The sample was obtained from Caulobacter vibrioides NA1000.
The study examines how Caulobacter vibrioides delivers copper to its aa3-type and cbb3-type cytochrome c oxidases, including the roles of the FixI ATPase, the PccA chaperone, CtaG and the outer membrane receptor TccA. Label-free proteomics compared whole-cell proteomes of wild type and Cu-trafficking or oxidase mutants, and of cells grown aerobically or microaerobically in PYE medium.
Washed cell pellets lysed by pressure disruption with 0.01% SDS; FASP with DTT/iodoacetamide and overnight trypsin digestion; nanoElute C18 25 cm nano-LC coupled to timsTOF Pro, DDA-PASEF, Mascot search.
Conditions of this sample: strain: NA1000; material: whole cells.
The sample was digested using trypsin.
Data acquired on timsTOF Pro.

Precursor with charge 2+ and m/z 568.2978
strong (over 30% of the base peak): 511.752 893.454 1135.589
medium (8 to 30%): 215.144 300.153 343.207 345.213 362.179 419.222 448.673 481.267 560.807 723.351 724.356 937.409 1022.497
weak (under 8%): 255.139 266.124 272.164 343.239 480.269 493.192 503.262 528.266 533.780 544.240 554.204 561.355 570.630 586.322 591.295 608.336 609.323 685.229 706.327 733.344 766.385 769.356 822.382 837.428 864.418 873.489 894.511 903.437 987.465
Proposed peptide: LEGLN[+0.9840]QHAPR
Chance of being right: 85%
Lower-ranked matches: LEGLNQ[+0.9840]HAPR (confidence 10%)
Same sequence; the site is what is uncertain.
Explained intensity: 46%
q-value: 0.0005
Precursor neutral mass: 1134.581 Da
Fragment assignments for the leading candidate: int. QH (266.124), b3 (300.153), y3 (343.207), y6++ (362.179), y4 (480.269), y9++ (511.752), b5 (528.266), y5-NH3 (591.295), y6-NH3 (706.327), y6 (723.351), b8 (864.418), y8 (893.454), y9 (1022.497)